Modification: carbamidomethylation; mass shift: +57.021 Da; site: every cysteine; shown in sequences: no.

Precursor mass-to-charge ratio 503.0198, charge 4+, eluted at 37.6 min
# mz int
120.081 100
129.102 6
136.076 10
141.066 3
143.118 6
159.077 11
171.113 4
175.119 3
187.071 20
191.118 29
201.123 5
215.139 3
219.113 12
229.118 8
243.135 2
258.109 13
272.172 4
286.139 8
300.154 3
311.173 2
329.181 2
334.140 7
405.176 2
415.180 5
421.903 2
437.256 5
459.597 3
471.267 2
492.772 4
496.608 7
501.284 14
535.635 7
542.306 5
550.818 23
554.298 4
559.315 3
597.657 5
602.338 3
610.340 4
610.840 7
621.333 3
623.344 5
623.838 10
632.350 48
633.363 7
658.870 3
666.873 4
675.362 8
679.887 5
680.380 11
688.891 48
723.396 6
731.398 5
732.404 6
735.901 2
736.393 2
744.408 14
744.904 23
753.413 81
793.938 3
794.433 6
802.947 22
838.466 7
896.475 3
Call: FADAVELYVQSTTRRPR
Estimated confidence: very strong
Calculated monoisotopic mass: 2008.0490 Da
Precursor error: +0.5 ppm
Explained intensity: 88%
Cleavages seen: 12 of 16
Precursor neutral mass: 2008.050 Da
Order not fixed by the main ion series: S11-R15
Annotation:
120.081 immonium F
136.076 immonium Y
143.118 internal AV-CO
159.077 internal AD-CO
171.113 internal AV
175.119 y1+
187.071 internal AD
191.118 a2+
201.123 internal VE-CO
215.139 internal EL-CO
219.113 b2+
229.118 internal VE
243.135 internal EL
258.109 internal ADA
272.172 y2+
286.139 internal DAV
300.154 internal AVE
334.140 b3+
405.176 b4+
415.180 internal DAVE
421.903 y10+++
437.256 y7++
459.597 y11+++
492.772 y8-NH3++
501.284 y8++
535.635 y13+++
542.306 y9-NH3++
550.818 y9++
559.315 y14+++
597.657 y15+++
621.333 y16+++
623.344 y10-H2O++
623.838 y10-NH3++
632.350 y10++
679.887 y11-H2O++
680.380 y11-NH3++
688.891 y11++
744.408 y12-H2O++
744.904 y12-NH3++
753.413 y12++
793.938 y13-H2O++
794.433 y13-NH3++
802.947 y13++
838.466 y14++

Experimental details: Sample conditions: run type: standard. For these spectra the fragmentation method was HCD. Origin: chemical peptide synthesis.